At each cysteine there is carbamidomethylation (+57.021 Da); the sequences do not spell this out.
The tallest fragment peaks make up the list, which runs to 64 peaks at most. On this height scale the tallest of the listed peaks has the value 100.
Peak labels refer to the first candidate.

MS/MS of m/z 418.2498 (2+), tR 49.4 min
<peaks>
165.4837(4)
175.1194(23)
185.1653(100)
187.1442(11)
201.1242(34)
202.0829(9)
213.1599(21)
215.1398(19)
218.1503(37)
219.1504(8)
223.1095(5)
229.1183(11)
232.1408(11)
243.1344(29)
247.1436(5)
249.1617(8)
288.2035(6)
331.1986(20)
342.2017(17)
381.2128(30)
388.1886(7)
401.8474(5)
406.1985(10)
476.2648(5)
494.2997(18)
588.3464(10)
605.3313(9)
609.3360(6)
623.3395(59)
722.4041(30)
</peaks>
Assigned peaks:
218.1503  y2 +AK
381.2128  y3 +Y
494.2997  y4 +L
623.3395  y5 +E
722.4041  y6 +V
213.1599  b2 +IV
342.2017  b3 +E
201.1242  y2-NH3
605.3313  y5-H2O
185.1653  a2
215.1398  EL-CO internal
229.1183  VE internal
243.1344  EL internal
388.1886  ELY-H2O internal
406.1985  ELY internal
Proposed peptides: {"IVELYAK": "98%"}
Mods: none; Elemental formula: C40H66N8O11; Theoretical neutral mass: 834.4851 Da; Matched intensity: 76%; Bonds covered: 5 of 6; Measured neutral mass: 834.485 Da; Residues the ladder does not order: A6-K7

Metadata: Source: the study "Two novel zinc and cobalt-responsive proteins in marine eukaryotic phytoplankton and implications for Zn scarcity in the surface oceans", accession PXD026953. Conditions of this sample: organism: Thalassiosira pseudonana; strain: CCMP1335; material: whole cells; treatment: cobalt added (no zinc); time: log phase; medium: EDTA-buffered trace metal seawater medium. The protease used was trypsin. MS instrument: Q Exactive.